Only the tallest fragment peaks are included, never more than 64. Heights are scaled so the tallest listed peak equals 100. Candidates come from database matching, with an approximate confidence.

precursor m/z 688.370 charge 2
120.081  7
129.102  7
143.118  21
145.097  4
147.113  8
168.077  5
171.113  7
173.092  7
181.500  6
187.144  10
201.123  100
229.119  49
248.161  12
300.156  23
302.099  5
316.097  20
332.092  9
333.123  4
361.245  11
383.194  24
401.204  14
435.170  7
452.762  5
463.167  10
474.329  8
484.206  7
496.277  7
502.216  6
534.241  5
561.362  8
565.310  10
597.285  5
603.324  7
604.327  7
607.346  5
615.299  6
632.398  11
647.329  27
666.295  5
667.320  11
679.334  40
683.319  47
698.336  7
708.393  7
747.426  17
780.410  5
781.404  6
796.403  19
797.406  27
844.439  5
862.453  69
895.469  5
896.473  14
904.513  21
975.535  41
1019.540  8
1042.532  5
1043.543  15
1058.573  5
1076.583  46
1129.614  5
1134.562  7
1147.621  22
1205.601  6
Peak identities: y1 (147.11); y2 (248.16); y3 (361.25); y4 (474.33); y5 (561.36); y6 (632.40); y7 (747.43); y8 (862.45); y9 (975.54); y10 (1076.58); y11 (1147.62); b2 (229.12); b3 (300.16); b4 (401.20); y1-H2O (129.10); y8-H2O (844.44); y10-H2O (1058.57); y11-H2O (1129.61); y11-H2O^2 (565.31); b4-H2O (383.19); b5-H2O (496.28); a2 (201.12); internal-AT-CO (145.10); internal-AT (173.09); internal-DDA (302.10)
Matches:
1. DLATIDDASLLTK [confident, 99%]
Molecular formula: C59H102N14O23
Share of listed intensity explained: 54%
Backbone bonds with an ion: 11 of 12
From protein: K(+) efflux antiporter 2 (KIW84_033671, A0A9D4XWH9)
Position in protein: 411-423
Species: Pisum sativum
Observed mass: 1374.725 Da

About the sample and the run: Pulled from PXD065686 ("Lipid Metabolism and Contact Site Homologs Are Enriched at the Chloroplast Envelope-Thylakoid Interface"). The sample comes from Lathyrus oleraceus. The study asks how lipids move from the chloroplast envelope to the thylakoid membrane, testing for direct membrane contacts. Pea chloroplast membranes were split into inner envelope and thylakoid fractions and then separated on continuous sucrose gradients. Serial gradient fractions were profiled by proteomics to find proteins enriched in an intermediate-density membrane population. Sample conditions: material: chloroplast membrane fraction; extract: sucrose gradient membrane fraction, in-gel tryptic digest. The proteins had been digested by trypsin. Acquired on Orbitrap Eclipse.